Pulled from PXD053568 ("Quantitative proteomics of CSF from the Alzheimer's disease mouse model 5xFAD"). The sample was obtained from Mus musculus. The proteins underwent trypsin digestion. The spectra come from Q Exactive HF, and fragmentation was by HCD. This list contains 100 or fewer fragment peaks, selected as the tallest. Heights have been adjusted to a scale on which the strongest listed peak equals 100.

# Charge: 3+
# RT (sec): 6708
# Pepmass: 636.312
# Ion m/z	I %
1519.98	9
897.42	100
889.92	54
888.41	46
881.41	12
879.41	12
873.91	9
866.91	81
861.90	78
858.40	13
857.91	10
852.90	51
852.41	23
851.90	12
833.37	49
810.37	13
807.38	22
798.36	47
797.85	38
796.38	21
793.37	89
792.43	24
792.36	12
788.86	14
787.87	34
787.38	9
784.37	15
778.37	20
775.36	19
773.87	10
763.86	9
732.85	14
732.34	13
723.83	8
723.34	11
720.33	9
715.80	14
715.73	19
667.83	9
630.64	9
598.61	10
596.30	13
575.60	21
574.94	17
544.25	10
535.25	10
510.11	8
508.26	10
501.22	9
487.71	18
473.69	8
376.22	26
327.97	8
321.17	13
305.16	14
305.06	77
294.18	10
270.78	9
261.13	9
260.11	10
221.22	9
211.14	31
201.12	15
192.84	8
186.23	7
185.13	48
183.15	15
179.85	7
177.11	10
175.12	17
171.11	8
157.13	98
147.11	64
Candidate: unassigned
Precursor neutral mass: 1905.914 Da